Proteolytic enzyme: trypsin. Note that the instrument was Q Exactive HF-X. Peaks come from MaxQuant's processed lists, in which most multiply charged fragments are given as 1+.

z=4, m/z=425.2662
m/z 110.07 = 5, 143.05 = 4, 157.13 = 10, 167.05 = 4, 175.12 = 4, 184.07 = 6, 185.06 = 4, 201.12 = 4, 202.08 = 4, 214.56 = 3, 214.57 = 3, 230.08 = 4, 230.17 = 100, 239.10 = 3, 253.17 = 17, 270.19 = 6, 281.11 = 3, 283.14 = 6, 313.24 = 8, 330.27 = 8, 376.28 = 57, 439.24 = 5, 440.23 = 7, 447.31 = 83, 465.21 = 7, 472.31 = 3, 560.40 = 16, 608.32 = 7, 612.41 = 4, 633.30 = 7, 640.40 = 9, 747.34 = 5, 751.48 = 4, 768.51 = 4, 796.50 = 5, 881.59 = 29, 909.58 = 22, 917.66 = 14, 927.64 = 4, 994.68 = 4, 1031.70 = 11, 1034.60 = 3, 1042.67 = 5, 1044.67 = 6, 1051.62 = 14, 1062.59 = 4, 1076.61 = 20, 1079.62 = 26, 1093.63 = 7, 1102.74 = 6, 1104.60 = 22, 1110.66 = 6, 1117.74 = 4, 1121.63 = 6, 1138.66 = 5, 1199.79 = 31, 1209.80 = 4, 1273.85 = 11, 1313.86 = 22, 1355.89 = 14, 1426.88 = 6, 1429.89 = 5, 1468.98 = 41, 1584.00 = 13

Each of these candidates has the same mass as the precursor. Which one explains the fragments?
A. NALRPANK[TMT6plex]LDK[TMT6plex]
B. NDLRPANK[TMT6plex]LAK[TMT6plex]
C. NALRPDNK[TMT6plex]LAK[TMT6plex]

The answer is B. Ion matches (b and y): 2 for A, 12 for B and 7 for C.

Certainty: 99%
Assignments:
376.28  y1
447.31  y2
560.40  y3
917.66  y4
1031.70  y5
1102.74  y6
1199.79  y7
1355.89  y8
1468.98  y9
1584.00  y10
230.08  b2
1138.66  b8
1121.63  b8-NH3
202.08  a2
1110.66  a8
283.14  int(PAN)
439.24  int(RPAN)
640.40  int(PANK[TMT6plex])
230.17  whole tag